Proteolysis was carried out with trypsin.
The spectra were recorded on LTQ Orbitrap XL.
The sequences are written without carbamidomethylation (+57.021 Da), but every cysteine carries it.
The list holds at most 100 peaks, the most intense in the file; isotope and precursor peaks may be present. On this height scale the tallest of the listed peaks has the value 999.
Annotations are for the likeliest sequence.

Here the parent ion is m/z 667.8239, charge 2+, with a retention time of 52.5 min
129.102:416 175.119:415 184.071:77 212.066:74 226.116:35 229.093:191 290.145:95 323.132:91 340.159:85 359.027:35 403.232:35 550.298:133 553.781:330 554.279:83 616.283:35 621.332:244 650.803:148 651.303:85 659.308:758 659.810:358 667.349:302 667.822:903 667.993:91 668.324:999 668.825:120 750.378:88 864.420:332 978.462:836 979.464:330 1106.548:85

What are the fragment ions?
  175.119 y1 +R
  290.145 y2 +D
  403.232 y3 +I
  550.298 y4 +F
  621.332 y5 +A
  750.378 y6 +E
  864.420 y7 +N
  978.462 y8 +N
  1106.548 y9 +K
  553.781 y9^2
  229.093 b2 +NN
  212.066 b2-NH3
  340.159 b3-NH3
  659.308 prec-NH3^2
  667.822 prec^2
  554.279 y9^2+i
  659.810 prec-NH3^2+i
  668.324 prec^2+i
  668.825 prec^2+2i
  979.464 y8+i

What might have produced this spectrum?
NNKNNEAFIDR (0.99)

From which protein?
Protein kinase (yeaG, Q88QU0), residues 309 to 319.

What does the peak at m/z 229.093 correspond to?
m/z 229.093 is due to b2, that is, the first 2 residues (NN), charge 1+.

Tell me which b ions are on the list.
b2.

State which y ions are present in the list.
y1, y2, y3, y4, y5, y6, y7, y8 and y9.